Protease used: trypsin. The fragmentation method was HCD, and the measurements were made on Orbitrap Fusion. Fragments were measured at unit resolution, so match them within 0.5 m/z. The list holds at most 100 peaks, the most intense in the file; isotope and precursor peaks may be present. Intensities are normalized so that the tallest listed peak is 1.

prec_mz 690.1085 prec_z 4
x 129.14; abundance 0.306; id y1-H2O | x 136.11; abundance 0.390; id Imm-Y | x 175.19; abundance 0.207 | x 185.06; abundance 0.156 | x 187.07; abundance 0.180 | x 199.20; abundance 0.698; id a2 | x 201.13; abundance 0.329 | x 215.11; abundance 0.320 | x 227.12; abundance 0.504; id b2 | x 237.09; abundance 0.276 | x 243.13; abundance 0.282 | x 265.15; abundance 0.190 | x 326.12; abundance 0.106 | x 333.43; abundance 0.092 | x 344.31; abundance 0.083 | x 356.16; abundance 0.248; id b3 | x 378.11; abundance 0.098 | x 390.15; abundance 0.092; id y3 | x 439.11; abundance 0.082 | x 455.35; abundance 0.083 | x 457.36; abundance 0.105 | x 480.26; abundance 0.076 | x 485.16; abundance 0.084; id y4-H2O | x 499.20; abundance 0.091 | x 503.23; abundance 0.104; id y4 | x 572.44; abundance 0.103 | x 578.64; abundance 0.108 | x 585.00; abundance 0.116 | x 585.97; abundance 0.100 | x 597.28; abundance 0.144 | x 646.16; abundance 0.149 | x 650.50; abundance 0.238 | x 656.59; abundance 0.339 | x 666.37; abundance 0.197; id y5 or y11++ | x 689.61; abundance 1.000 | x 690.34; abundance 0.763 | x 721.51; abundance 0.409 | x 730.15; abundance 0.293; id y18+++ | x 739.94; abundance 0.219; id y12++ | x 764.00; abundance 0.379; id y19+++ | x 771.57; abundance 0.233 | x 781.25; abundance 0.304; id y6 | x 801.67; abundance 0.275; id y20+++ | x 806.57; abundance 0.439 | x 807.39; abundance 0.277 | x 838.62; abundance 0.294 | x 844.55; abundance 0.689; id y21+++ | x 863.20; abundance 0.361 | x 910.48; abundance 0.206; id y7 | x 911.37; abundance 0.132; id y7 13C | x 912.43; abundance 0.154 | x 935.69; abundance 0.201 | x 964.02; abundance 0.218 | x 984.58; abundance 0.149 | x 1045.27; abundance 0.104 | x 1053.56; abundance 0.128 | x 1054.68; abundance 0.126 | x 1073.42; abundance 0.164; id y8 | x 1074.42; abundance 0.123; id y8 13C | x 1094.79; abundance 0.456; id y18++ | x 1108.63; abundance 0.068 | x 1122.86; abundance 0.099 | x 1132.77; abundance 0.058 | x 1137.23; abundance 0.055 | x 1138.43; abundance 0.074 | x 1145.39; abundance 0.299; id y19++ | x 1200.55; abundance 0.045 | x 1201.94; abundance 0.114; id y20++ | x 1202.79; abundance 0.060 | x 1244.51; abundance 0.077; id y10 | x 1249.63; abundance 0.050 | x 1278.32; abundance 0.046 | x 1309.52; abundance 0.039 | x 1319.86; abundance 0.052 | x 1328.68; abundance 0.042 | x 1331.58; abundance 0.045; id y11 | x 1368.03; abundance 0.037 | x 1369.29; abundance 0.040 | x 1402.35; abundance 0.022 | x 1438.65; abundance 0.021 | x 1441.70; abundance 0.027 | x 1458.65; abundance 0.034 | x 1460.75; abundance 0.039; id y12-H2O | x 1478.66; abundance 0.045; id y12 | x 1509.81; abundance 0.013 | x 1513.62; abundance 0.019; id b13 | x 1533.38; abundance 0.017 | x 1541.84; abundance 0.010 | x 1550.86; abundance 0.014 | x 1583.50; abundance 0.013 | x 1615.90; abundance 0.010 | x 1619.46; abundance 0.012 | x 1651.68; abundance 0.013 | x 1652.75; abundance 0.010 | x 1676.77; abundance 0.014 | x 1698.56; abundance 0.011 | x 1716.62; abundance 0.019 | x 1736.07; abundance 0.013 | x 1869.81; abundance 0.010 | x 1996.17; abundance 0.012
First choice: ILEITPERVIDFSGNYEDYLRSK
Estimated probability: 99%
Modified residues: none
Theoretical neutral mass: 2756.4021 Da
Precursor mass error: +1.0 ppm
Matched intensity: 40%
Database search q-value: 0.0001
Order not shown by the fragments: P6-D11, G14-N15, D18-Y19, R21-K23